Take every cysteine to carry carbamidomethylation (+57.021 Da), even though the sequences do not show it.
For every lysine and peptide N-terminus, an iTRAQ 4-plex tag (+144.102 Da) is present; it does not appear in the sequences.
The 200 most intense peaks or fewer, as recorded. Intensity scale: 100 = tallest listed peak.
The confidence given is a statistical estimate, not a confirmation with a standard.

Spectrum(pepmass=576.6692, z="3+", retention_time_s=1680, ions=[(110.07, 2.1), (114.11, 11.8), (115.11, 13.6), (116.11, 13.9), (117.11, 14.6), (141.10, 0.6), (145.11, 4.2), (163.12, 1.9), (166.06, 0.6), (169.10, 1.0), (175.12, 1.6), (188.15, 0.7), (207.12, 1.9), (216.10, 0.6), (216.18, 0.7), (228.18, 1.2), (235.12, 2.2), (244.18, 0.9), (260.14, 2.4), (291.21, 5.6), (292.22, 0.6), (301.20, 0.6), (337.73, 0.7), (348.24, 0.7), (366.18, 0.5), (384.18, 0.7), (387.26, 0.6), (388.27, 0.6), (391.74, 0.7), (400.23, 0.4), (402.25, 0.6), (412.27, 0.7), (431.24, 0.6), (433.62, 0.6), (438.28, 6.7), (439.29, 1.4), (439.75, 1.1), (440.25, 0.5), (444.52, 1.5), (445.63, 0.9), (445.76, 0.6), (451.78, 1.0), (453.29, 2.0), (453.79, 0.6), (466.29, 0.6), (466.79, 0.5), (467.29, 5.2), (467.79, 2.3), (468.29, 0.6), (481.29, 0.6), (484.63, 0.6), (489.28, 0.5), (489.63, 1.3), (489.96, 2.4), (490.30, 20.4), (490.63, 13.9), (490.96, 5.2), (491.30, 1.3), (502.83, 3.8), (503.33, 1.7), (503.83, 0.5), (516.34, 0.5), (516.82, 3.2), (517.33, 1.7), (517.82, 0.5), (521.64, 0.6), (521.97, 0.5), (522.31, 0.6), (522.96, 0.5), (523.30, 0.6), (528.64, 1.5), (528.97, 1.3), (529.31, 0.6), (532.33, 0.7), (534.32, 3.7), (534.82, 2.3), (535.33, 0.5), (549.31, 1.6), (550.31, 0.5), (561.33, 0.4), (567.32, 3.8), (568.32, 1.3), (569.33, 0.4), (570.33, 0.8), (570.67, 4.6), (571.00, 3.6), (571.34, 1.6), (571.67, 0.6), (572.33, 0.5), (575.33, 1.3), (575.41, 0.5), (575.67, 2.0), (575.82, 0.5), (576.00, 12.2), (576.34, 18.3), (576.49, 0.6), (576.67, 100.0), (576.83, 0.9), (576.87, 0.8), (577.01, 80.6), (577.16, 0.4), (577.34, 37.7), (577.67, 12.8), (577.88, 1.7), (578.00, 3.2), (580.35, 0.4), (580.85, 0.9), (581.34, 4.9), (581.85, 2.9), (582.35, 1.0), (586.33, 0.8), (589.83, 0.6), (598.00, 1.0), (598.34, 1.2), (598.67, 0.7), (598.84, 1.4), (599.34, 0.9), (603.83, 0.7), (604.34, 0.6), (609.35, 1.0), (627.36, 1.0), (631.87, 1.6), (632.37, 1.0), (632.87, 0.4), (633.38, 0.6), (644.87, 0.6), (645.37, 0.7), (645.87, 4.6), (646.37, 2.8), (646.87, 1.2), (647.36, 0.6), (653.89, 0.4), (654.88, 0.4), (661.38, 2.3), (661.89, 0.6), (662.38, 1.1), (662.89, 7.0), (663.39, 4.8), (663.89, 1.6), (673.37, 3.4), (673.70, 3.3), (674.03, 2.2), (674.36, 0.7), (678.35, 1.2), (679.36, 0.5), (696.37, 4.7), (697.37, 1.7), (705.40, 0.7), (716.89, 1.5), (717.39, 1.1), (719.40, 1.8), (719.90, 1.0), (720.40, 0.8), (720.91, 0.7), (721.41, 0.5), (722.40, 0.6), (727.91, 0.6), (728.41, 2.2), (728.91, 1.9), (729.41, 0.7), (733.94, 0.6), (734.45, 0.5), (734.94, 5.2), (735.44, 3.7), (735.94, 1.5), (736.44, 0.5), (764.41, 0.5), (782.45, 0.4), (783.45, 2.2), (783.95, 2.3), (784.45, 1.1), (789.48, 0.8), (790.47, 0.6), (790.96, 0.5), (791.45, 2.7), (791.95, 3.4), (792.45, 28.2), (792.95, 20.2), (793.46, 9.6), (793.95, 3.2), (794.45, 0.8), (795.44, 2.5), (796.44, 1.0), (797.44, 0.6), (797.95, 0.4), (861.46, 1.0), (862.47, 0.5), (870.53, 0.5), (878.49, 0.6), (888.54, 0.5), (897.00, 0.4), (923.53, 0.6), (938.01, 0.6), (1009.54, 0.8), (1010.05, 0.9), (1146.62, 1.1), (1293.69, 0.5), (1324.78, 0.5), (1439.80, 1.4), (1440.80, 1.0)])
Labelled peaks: 291.21 -> y1 +K, 438.28 -> y2 +F, 567.32 -> y3 +E, 696.37 -> y4 +E, 795.44 -> y5 +V, 534.32 -> y6^2 +K, 598.84 -> y7^2 +E, 734.94 -> y8^2 +K, 490.30 -> y8^3, 260.14 -> b1 +D, 532.33 -> b2 +K, 661.38 -> b3 +E, 467.29 -> b4^2 +K, 516.82 -> b5^2 +V, 581.34 -> b6^2 +E, 645.87 -> b7^2 +E, 719.40 -> b8^2 +F, 549.31 -> y3-H2O, 678.35 -> y4-H2O, 589.83 -> y7-H2O^2, 570.67 -> prec-H2O^3, 576.67 -> prec^3, 145.11 -> whole tag, 114.11 -> reporter ion, 115.11 -> reporter ion, 116.11 -> reporter ion, 117.11 -> reporter ion, 292.22 -> y1 iso1, 439.29 -> y2 iso1, 467.79 -> b4^2 iso1, 468.29 -> b4^2 iso2, 490.63 -> y8^3 iso1, 490.96 -> y8^3 iso2, 491.30 -> y8^3 iso3, 517.33 -> b5^2 iso1, 517.82 -> b5^2 iso2, 534.82 -> y6^2 iso1, 535.33 -> y6^2 iso2, 550.31 -> y3-H2O iso1, 568.32 -> y3 iso1, 569.33 -> y3 iso2, 571.00 -> prec-H2O^3 iso1, 571.34 -> prec-H2O^3 iso2, 571.67 -> prec-H2O^3 iso3, 577.01 -> prec^3 iso1, 577.34 -> prec^3 iso2, 577.67 -> prec^3 iso3, 581.85 -> b6^2 iso1, 582.35 -> b6^2 iso2, 599.34 -> y7^2 iso1, 646.37 -> b7^2 iso1, 646.87 -> b7^2 iso2, 647.36 -> b7^2 iso3, 662.38 -> b3 iso1, 697.37 -> y4 iso1, 719.90 -> b8^2 iso1, 720.40 -> b8^2 iso2, 720.91 -> b8^2 iso3, 735.44 -> y8^2 iso1, 735.94 -> y8^2 iso2, 736.44 -> y8^2 iso3, 796.44 -> y5 iso1, 797.44 -> y5 iso2
Peptide call: DKEKVEEFK (confidence 0.99)
Mods: only the fixed ones | Elemental formula: C67[13C]12H130N16[15N]4O22 | Matched intensity: 65% | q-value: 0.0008 | Organism: Homo sapiens | Stretches of unproven order: none

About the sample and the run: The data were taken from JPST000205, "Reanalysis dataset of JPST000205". Material from Homo sapiens was analysed. Sample conditions: strain: HCT116; material: cells; health: colorectal cancer; itraq mix: metastatic clone (116, 117) vs non-metastatic parent clone (114, 115). The enzyme used for digestion was trypsin. Spectra from LTQ Orbitrap Velos.